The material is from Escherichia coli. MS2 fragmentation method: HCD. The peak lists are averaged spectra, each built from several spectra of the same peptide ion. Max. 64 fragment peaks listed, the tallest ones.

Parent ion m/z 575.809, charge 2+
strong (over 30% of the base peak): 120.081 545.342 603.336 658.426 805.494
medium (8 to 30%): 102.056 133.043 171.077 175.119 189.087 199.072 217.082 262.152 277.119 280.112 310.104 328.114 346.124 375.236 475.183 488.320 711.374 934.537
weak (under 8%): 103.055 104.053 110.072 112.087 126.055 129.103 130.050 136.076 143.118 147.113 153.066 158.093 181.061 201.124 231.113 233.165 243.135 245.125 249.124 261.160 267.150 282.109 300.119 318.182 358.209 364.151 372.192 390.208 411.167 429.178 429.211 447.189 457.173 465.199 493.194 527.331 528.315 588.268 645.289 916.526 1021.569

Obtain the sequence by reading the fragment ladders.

Converting the precursor at m/z 575.809 (2+) to neutral mass gives 1149.603 Da.

Reading from the C-terminal end, the y series starts at water plus a proton (19.018):
y1 175.119: +156.101 = R
y2 262.152: +87.033 = S
y3 375.236: +113.084 = L/I
y4 488.320: +113.084 = L/I
y5 545.342: +57.022 = G
y6 658.426: +113.084 = L/I
y7 805.494: +147.068 = F
y8 934.537: +129.043 = E
y9 1021.569: +87.032 = S
Going from the last y ion to the whole peptide (MH+): 129.04 = E

The b ladder begins at 1.007 (a proton) and is read from the N-terminus:
b2 217.082: +216.075 = a mass that would fit C + L/I, or D + T, or E + S
b3 346.124: +129.042 = E
b4 493.194: +147.070 = F

The matched sequence, ESEFLGILSR, has a theoretical mass of 1149.603 Da. Telling L from I takes more than these masses.

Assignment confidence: very strong, 99%
Fragment annotation: a1 (102.06) | R-NH3 immonium (112.09) | F immonium (120.08) | y1-NH3 (158.09) | y1 (175.12) | a2 (189.09) | b2-H2O (199.07) | int LS (201.12) | b2 (217.08) | int FL-CO (233.17) | y2-NH3 (245.13) | int EF-CO (249.12) | int FL (261.16) | y2 (262.15) | int EF (277.12) | int FLG (318.18) | b3-H2O (328.11) | b3 (346.12) | y3-NH3 (358.21) | int SEF (364.15) | int EFL-H2O (372.19) | y3 (375.24) | int EFL (390.21) | a4 (465.20) | b4-H2O (475.18) | y4 (488.32) | b4 (493.19) | y5-H2O (527.33) | y5-NH3 (528.32) | y5 (545.34) | b5-H2O (588.27) | b6-H2O (645.29) | y6 (658.43) | y7 (805.49) | y8-H2O (916.53) | y8 (934.54) | y9 (1021.57)